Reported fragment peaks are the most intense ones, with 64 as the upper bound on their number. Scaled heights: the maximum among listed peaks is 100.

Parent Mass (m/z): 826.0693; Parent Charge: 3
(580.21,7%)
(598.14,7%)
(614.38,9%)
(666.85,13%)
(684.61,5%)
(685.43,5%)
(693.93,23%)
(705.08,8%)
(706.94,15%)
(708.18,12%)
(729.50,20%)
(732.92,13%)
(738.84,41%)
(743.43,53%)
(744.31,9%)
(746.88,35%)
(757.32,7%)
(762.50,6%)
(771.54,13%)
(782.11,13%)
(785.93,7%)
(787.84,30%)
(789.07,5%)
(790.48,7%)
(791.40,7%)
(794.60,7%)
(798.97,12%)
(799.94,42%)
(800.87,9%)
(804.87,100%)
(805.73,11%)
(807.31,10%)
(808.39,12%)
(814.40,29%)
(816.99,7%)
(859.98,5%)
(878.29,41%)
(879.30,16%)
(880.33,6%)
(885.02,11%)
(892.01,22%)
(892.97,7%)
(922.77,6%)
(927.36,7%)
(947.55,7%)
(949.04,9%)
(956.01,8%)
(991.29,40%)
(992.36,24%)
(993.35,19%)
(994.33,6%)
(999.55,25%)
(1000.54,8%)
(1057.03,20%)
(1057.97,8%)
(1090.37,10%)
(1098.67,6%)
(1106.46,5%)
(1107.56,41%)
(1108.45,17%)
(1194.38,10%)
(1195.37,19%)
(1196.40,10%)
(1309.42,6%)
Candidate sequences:
- DFTDSQLQEGKHVIGLQM[Oxidation]GSNR | 99%
Mods: oxidation on M18 | Explained intensity: 51% | Backbone bonds with an ion: 15 of 21 | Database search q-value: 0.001 | Taxon: Mus musculus | Neutral mass: 2475.186 Da
Ion assignments: y5 = 580.21, y8 = 878.29, y9 = 991.29, y10 = 1090.37, y11(2+) = 614.38, y13(2+) = 706.94, y14(2+) = 771.54, y16(2+) = 892.01, y17(2+) = 956.01, y18(2+) = 999.55, y18(3+) = 666.85, y19(2+) = 1057.03, y19(3+) = 705.08, y20(2+) = 1107.56, y20(3+) = 738.84, y21(3+) = 787.84, b7 = 807.31, b13(2+) = 743.43, b14(2+) = 799.94, b16(2+) = 885.02, b17(2+) = 949.04, b12(2+) or b6 = 693.93, y8 iso1 = 879.30, y9 iso1 = 992.36

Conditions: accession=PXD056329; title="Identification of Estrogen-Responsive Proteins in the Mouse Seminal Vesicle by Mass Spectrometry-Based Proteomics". Sample organism: Mus musculus. Experimental condition: strain: CD-1; material: seminal vesicle; health: orchidectomized; treatment: vehicle (corn oil); time: 5 days daily injection, 24 h after last dose. Enzyme used for proteolysis: trypsin. Instrument = LTQ Orbitrap Velos. Low-resolution MS/MS; allow 0.5 m/z on fragment masses.